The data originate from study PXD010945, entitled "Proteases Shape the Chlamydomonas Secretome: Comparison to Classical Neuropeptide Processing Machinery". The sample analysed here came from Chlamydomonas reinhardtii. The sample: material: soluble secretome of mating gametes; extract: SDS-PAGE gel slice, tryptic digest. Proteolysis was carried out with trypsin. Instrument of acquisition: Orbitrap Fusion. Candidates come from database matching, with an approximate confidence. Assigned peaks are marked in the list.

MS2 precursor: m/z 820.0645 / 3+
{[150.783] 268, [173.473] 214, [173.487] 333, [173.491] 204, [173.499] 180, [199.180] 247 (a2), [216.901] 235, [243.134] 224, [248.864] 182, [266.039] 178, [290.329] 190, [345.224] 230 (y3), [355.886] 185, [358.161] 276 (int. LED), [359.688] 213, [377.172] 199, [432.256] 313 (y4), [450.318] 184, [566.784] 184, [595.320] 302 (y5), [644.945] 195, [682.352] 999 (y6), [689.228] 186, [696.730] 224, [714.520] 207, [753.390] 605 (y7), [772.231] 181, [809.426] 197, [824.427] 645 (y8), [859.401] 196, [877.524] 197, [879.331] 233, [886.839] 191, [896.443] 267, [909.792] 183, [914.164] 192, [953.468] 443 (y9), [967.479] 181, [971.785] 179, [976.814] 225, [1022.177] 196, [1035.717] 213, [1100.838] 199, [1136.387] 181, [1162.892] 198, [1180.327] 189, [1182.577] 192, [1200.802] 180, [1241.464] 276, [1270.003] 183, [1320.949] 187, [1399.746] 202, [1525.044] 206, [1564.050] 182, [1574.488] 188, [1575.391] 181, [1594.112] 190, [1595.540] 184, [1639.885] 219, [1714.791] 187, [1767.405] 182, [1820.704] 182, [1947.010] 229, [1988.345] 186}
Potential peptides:
1) LLWDGGYETLEDLEAASYSGLR - high, 90%
Formula: C110H164N26O38
Precursor error: +0.7 ppm
Bonds covered: 7 of 21
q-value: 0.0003
Protein match: Protein kinase domain-containing protein (CHLRE_10g455000v5, A0A2K3DBF5)
Position in protein: 29-50
Organism: Chlamydomonas reinhardtii